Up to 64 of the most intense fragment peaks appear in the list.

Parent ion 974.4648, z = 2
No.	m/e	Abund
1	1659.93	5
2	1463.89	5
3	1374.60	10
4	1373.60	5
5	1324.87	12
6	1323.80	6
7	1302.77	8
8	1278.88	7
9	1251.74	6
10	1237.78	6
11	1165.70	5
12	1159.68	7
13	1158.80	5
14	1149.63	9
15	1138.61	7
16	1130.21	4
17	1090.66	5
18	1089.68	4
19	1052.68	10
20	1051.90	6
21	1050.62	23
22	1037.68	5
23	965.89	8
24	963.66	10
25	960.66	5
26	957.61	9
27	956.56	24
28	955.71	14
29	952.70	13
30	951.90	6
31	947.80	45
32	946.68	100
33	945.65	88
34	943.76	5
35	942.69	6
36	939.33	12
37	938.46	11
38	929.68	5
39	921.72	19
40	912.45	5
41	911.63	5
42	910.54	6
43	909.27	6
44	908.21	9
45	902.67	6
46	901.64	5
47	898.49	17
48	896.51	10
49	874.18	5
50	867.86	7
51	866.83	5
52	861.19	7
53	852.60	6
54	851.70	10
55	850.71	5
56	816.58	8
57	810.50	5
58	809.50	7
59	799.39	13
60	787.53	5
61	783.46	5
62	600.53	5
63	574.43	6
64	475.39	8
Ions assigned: 475.39 is y_4, 574.43 is y_5, 799.39 is b_7, 816.58 is y_7, 898.49 is b_8, 945.65 is y_8-H2O, 946.68 is y_8-NH3, 947.80 is y_8-NH3 M+1, 963.66 is y_8, 1050.62 is y_9, 1149.63 is y_10, 1278.88 is y_11, 1374.60 is b_12, 1463.89 is y_13, 1659.93 is b_15
Likeliest peptide: (+26.02)-SLEEGQEVSFEIVEGNR
Certainty: 85%
Lower-ranked matches: other (prob. 15%)
Monoisotopic mass: 1946.9222 Da; Precursor mass error: -3.6 ppm; Explained intensity: 50%; Cleavages seen: 9 of 16; Protein: Cold shock protein CspD (cspD, P51777); Location: 40-56; Order not shown by the fragments: S1-E4, G5-Q6, E11-I12, E14-G15, N16-R17

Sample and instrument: Sample source (organism): Bacillus subtilis subsp. subtilis str. 168. Recorded for this sample: strain: 168 trp+; material: cells; extract: trypsin digest; method: LTQ Orbitrap Elite, CID. Peptides were generated by digestion with trypsin. The spectra were recorded with CID fragmentation. Expect fragment mass errors of up to 0.5 m/z.